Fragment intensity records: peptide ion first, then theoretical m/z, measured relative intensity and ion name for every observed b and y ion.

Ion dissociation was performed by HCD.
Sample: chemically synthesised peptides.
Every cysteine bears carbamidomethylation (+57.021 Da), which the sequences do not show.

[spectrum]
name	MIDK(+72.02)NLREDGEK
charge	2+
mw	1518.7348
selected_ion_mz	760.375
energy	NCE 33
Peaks
147.113 | 48 (y1)
245.132 | 21 (b2)
276.155 | 7 (y2)
333.177 | 56 (y3)
360.159 | 9 (b3)
448.204 | 13 (y4)
560.275 | 3 (b4)
577.246 | 7 (y5)
580.799 | 43 (y9++)
638.312 | 37 (y10++)
674.318 | 4 (b5)
694.854 | 26 (y11++)
733.348 | 16 (y6)
787.402 | 3 (b6)
846.432 | 16 (y7)
960.474 | 34 (y8)
1072.546 | 9 (b8)
1160.591 | 26 (y9)
1187.573 | 63 (b9)
1244.594 | 13 (b10)
1275.618 | 100 (y10)
1373.637 | 38 (b11)
1388.702 | 12 (y11)

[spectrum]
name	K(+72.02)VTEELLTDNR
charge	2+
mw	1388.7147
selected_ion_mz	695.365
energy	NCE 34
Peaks
175.119 | 20 (y1)
289.162 | 34 (y2)
300.192 | 13 (b2)
330.166 | 2 (b5++)
401.239 | 11 (b3)
404.189 | 4 (y3)
505.237 | 11 (y4)
618.321 | 15 (y5)
731.405 | 17 (y6)
860.447 | 20 (y7)
989.490 | 16 (y8)
1090.537 | 100 (y9)
1101.567 | 3 (b9)
1189.606 | 11 (y10)

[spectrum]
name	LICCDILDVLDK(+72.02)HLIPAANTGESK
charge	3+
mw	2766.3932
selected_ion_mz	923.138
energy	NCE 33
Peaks
147.113 | 3 (y1)
227.175 | 14 (b2)
234.145 | 15 (y2)
363.187 | 2 (y3)
420.209 | 10 (y4)
437.717 | 1 (y9++)
521.257 | 12 (y5)
619.330 | 2 (y12++)
635.299 | 9 (y6)
706.337 | 10 (y7)
719.388 | 2 (y13++)
776.902 | 1 (y14++)
777.374 | 5 (y8)
833.444 | 2 (y15++)
834.410 | 5 (b13++)
874.427 | 100 (y9)
882.978 | 3 (y16++)
890.952 | 2 (b14++)
940.492 | 4 (y17++)
987.511 | 24 (y10)
997.034 | 3 (y18++)
1053.576 | 2 (y19++)
1100.595 | 14 (y11)
1111.089 | 3 (y20++)
1237.654 | 14 (y12)
1437.770 | 4 (y13)
1552.797 | 5 (y14)
1665.881 | 4 (y15)
1667.813 | 3 (b13)
1764.949 | 1 (y16)
1780.897 | 3 (b14)
1879.976 | 2 (y17)
1993.060 | 1 (y18)

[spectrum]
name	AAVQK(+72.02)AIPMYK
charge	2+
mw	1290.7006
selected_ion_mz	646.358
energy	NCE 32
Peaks
143.081 | 17 (b2)
147.113 | 13 (y1)
242.150 | 11 (b3)
310.176 | 22 (y2)
370.208 | 3 (b4)
441.217 | 6 (y3)
461.757 | 1 (y7++)
525.786 | 6 (y8++)
538.269 | 100 (y4)
570.325 | 7 (b5)
575.320 | 3 (y9++)
641.362 | 9 (b6)
651.353 | 11 (y5)
722.391 | 22 (y6)
754.446 | 2 (b7)
851.499 | 1 (b8)
922.507 | 21 (y7)
982.539 | 1 (b9)
1050.565 | 10 (y8)
1145.602 | 1 (b10)
1149.634 | 2 (y9)
1220.671 | 1 (y10)

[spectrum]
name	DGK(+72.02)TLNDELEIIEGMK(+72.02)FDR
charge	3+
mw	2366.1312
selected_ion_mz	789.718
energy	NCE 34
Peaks
175.119 | 27 (y1)
290.146 | 7 (y2)
351.177 | 3 (b6++)
373.172 | 27 (b3)
437.214 | 19 (y3)
474.219 | 10 (b4)
637.330 | 20 (y4)
768.371 | 23 (y5)
816.373 | 5 (b7)
825.392 | 100 (y6)
945.416 | 12 (b8)
954.435 | 82 (y7)
1058.500 | 3 (b9)
1067.519 | 59 (y8)
1180.603 | 23 (y9)
1187.543 | 13 (b10)
1309.646 | 10 (y10)
1422.730 | 3 (y11)

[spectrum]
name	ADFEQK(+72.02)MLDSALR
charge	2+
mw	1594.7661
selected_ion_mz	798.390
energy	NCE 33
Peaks
175.119 | 100 (y1)
187.071 | 17 (b2)
288.203 | 24 (y2)
334.140 | 24 (b3)
446.272 | 61 (y4)
561.299 | 47 (y5)
674.383 | 49 (y6)
805.424 | 85 (y7)
1005.540 | 65 (y8)
1133.598 | 46 (y9)
1262.641 | 27 (y10)

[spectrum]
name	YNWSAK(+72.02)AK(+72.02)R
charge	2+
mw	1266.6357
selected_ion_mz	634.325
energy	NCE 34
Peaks
175.119 | 22 (y1)
278.114 | 33 (b2)
323.698 | 2 (y4++)
359.216 | 1 (y5++)
375.235 | 10 (y2)
446.272 | 22 (y3)
464.193 | 4 (b3)
495.772 | 2 (y7++)
551.225 | 1 (b4)
646.388 | 27 (y4)
717.425 | 51 (y5)
804.457 | 100 (y6)
822.378 | 3 (b6)
893.415 | 4 (b7)
990.537 | 68 (y7)
1104.580 | 13 (y8)

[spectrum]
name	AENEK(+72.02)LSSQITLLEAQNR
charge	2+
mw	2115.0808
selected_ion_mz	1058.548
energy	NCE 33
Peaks
175.119 | 21 (y1)
201.087 | 10 (b2)
289.162 | 9 (y2)
315.130 | 14 (b3)
417.220 | 9 (y3)
444.173 | 16 (b4)
488.258 | 37 (y4)
617.300 | 26 (y5)
644.289 | 12 (b5)
730.384 | 29 (y6)
757.373 | 7 (b6)
843.468 | 20 (y7)
944.516 | 45 (y8)
1057.600 | 34 (y9)
1185.659 | 24 (y10)
1272.691 | 41 (y11)
1359.723 | 100 (y12)
1472.807 | 51 (y13)
1672.923 | 14 (y14)

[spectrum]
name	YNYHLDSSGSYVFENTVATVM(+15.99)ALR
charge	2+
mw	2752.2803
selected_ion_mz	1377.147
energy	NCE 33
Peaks
175.119 | 55 (y1)
278.114 | 73 (b2)
288.203 | 13 (y2)
359.240 | 20 (y3)
441.177 | 25 (b3)
506.276 | 16 (y4)
578.236 | 100 (b4)
605.344 | 11 (y5)
691.320 | 56 (b5)
777.429 | 26 (y7)
806.347 | 53 (b6)
876.497 | 9 (y8)
893.379 | 23 (b7)
980.411 | 9 (b8)
1091.588 | 14 (y10)
1157.063 | 10 (y21++)
1367.699 | 15 (y12)
1386.596 | 22 (b12)
1466.767 | 14 (y13)
1773.884 | 12 (y16)